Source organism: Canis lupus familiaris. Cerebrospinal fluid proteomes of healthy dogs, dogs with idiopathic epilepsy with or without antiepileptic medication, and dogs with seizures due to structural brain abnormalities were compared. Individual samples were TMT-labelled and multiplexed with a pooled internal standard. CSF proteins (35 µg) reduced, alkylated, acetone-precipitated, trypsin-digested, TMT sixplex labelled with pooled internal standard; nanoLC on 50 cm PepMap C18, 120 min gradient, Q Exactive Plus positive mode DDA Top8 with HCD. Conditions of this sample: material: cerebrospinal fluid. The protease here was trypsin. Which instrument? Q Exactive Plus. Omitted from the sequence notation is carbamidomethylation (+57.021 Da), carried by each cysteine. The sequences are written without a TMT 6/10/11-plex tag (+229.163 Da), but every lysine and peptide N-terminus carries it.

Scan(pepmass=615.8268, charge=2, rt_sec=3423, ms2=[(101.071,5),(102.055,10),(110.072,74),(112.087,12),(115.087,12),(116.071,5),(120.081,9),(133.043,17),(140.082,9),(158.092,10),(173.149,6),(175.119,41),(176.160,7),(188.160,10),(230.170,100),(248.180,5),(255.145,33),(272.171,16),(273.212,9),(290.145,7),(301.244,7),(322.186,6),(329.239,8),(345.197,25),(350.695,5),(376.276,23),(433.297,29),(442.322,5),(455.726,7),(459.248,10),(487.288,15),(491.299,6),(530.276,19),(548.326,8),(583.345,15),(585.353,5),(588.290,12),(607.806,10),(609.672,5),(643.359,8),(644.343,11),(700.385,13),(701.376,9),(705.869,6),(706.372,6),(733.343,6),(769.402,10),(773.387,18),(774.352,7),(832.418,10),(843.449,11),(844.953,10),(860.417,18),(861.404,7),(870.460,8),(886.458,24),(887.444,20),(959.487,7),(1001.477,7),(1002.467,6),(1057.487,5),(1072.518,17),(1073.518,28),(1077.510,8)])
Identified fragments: 175.119 = y1; 272.171 = y2; 588.290 = y5; 701.376 = y6; 886.458 = y8; 345.197 = b1; 530.276 = b3; 643.359 = b4; 700.385 = b5; 860.417 = b6; 959.487 = b7; 158.092 = y1-NH3; 255.145 = y2-NH3; 832.418 = a6; 101.071 = imm(Q); 112.087 = imm(R-NH3); 133.043 = imm(C(cam)); 230.170 = whole tag
Rank 1: DGQIGCVPR (confidence 99%)
Mods: only the fixed ones
Error: +0.1 ppm
Matched intensity: 42%
Bonds covered: 7 of 8
Protein: CCN family member 3 (CCN3, A0A8I3MYU5)
Position in protein: 161-169
Organism: Canis lupus
Precursor neutral mass: 1229.639 Da
Order taken from the database: G2-Q3